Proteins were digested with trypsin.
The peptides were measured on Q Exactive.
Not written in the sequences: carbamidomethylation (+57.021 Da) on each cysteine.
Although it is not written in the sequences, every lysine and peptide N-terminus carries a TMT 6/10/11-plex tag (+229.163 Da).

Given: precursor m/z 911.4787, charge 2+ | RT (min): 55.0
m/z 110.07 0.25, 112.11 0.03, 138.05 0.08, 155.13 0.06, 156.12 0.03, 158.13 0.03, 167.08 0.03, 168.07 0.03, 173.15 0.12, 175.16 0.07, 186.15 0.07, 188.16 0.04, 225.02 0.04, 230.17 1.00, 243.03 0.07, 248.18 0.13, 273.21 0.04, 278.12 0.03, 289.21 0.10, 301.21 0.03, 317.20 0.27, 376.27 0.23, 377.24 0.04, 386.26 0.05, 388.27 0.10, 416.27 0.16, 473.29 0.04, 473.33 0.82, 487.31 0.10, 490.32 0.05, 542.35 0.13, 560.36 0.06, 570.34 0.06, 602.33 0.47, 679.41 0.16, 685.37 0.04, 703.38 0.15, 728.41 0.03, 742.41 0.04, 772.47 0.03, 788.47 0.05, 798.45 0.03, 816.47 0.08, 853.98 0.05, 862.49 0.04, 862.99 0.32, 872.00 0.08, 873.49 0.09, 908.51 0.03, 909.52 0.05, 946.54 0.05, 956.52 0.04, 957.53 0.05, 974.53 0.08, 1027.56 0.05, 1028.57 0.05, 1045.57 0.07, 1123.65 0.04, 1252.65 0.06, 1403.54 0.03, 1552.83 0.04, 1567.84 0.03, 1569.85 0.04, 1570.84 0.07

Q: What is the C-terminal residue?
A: Lysine, K.

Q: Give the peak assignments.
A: 376.27: y1, 473.33: y2, 317.20: b1, 416.27: b2, 487.31: b3, 602.33: b4, 703.38: b5, 816.47: b6, 873.49: b7, 974.53: b8, 1045.57: b9, 542.35: y3-98, 679.41: y4-98, 908.51: y7-98, 685.37: b5-18, 798.45: b6-18, 956.52: b8-18, 1027.56: b9-18, 289.21: a1, 388.27: a2, 788.47: a6, 946.54: a8, 862.49: precursor-98^2, 110.07: immonium H, 230.17: cleaved tag, 957.53: b8-18 iso1, 1028.57: b9-18 iso1

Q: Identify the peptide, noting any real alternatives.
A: SVADTLGTAHS[Phospho]PK [0.99]

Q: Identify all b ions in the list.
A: b1, b2, b3, b4, b5, b6, b7, b8 and b9.

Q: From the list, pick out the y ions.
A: y1 and y2.